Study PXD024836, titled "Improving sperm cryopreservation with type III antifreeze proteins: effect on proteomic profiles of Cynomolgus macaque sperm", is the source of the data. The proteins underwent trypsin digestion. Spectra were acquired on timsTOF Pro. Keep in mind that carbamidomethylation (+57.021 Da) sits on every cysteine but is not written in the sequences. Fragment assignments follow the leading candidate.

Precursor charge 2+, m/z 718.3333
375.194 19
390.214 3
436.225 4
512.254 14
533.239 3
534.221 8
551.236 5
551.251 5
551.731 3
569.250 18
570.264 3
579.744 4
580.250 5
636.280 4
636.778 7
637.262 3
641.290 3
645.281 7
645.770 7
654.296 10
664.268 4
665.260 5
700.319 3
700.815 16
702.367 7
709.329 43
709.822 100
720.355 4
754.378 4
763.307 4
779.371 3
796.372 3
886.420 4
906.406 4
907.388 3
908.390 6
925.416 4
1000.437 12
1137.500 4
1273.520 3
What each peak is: [(375.194, "y4"), (512.254, "y5 +H"), (641.290, "y6 +E"), (754.378, "y7 +L"), (1000.437, "y9 +DM"), (1137.500, "y10 +H"), (569.250, "y10(2+)"), (654.296, "y12(2+) +GI"), (436.225, "b4"), (551.251, "b5 +D"), (645.281, "b12(2+)"), (533.239, "b5-H2O"), (534.221, "b5-NH3"), (664.268, "b6-H2O"), (665.260, "b6-NH3"), (906.406, "b8-H2O"), (907.388, "b8-NH3"), (551.236, "b10-NH3(2+)"), (579.744, "b11-NH3(2+)"), (636.280, "b12-H2O(2+)"), (636.778, "b12-NH3(2+)"), (709.329, "precursor-H2O(2+)"), (709.822, "precursor-NH3(2+)"), (580.250, "b11-NH3(2+) M+1")]
Candidate sequences:
1. QGIHDMLEHGGNK (almost certain, 99%)
PTMs: none
Molecular formula: C59H94N20O20S
Calculated mass: 1434.6674 Da
Mass error: -10.7 ppm
Precursor neutral mass: 1434.652 Da